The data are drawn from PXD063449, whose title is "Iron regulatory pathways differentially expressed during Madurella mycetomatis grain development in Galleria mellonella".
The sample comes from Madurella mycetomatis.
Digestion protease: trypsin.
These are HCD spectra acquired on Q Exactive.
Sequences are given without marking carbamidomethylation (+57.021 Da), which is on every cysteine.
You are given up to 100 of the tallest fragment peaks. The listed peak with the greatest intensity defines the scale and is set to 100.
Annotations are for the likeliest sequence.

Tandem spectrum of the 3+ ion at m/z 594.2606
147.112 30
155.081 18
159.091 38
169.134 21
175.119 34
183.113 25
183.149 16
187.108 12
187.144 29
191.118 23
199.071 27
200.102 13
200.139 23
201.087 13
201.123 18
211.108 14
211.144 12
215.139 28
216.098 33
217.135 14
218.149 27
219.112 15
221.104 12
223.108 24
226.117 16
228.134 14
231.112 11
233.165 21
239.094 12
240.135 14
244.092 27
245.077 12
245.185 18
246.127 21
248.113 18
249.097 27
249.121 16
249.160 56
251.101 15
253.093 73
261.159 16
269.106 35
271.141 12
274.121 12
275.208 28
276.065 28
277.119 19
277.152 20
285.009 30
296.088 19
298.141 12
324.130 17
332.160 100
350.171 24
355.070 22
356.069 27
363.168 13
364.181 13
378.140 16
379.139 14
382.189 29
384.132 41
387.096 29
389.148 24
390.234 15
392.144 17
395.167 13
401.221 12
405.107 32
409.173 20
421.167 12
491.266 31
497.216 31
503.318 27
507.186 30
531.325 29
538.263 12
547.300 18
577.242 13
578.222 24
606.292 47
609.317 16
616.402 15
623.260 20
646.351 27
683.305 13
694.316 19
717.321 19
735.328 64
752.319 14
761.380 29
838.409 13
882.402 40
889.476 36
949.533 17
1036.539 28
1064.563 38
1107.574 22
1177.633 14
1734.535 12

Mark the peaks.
[(147.11, "y1 +K"), (218.15, "y2 +A"), (491.27, "y4 +CL"), (606.29, "y5 +D"), (735.33, "y6 +E"), (882.40, "y7 +F"), (382.19, "b3 +IMH"), (497.22, "b4 +D"), (200.14, "y2-H2O"), (201.12, "y2-NH3"), (717.32, "y6-H2O"), (364.18, "b3-H2O"), (752.32, "b6-H2O"), (217.14, "a2"), (159.09, "imm W")]

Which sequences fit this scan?
* IMHDWSEFEDCLAK [99%]